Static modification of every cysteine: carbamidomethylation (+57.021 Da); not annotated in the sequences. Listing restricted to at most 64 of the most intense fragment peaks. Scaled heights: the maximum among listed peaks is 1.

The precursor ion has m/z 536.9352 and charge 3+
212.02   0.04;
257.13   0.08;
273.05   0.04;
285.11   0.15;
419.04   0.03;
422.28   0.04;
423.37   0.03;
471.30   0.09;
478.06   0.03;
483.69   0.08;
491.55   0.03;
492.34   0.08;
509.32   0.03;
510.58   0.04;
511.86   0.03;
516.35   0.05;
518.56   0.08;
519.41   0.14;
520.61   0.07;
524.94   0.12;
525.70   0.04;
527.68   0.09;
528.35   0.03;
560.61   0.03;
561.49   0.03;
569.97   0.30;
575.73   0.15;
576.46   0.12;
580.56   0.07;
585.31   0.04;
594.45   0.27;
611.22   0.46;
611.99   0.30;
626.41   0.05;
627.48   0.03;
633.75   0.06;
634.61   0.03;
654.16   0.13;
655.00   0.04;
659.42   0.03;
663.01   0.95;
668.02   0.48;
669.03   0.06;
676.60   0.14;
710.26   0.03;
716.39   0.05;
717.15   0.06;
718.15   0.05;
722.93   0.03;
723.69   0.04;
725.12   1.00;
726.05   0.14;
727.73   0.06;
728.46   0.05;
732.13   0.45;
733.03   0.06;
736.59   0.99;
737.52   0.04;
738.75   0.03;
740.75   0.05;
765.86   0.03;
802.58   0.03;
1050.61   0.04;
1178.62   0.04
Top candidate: HFGENRLEGFFQK
Reliability: 99%
Modifications: none
Molecular formula: C74H105N21O20
Calculated mass: 1607.7845 Da
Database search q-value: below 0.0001
Source protein: Pyridoxal phosphate homeostasis protein (NWMN_1098, A0A0H3K8A7)
Position in protein: 51-63
Taxon: Staphylococcus aureus
Observed mass: 1607.784 Da
Residues the ladder does not order: G3-E4, N5-E8, G9-F10
Fragment assignments: b_2 285.11; y_3 422.28; b_4 471.30; b_8-NH3 2+ or b_8-H2O 2+ 483.69; b_8 2+ 492.34; y_9 2+ 569.97; b_10 2+ 594.45; y_5 626.41; y_11-H2O 2+ or y_11-NH3 2+ 654.16; y_11 2+ 663.01; b_11 2+ 668.02; b_12 2+ 732.13; y_12 2+ 736.59

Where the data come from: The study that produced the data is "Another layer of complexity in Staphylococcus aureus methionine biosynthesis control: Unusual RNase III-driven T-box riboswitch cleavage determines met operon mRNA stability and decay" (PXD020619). Derived from Staphylococcus aureus subsp. aureus str. Newman. The sample was digested using trypsin. Tandem mass spectra were obtained by CID. MS2 resolution: low (0.5 m/z tolerance).